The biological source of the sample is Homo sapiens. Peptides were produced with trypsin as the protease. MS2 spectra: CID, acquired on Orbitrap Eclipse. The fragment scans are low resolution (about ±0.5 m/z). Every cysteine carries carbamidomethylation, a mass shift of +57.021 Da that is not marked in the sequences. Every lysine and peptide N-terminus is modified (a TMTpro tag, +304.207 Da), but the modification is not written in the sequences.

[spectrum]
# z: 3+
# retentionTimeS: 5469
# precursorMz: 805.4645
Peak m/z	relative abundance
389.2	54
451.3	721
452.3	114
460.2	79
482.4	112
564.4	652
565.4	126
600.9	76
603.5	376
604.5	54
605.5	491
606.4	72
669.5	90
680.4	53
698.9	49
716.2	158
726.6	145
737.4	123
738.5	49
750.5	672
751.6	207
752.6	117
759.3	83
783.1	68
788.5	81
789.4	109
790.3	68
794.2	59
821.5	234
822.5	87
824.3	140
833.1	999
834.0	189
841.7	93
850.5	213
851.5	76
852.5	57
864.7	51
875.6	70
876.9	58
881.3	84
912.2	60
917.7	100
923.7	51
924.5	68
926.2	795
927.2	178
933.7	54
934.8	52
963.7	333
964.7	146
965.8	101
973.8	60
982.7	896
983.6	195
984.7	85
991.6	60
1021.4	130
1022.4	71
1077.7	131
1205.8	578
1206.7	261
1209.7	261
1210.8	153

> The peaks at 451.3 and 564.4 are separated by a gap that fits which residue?
The gap amounts to 113.1; the matching residue is leucine or isoleucine (L/I) at residue mass 113.1.

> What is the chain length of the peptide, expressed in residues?
The peptide has 15 residues.

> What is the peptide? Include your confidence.
MSTLLINQPQYAWLK
Certainty: 0.99

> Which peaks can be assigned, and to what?
451.3: y1
564.4: y2
750.5: y3
821.5: y4
1209.7: y7
605.5: y7++
669.5: y8++
726.6: y9++
783.1: y10++
737.4: b4
850.5: b5
963.7: b6
1077.7: b7
1205.8: b8
603.5: b8++
716.2: b10++
833.1: b12++
926.2: b13++
982.7: b14++
788.5: b11-H2O++
452.3: y1 iso1
565.4: y2 iso1
738.5: b4 iso1
751.6: y3 iso1
851.5: b5 iso1
964.7: b6 iso1
1206.7: b8 iso1
1210.8: y7 iso1

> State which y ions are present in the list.
y1, y2, y3, y4, y7, y8, y9 and y10.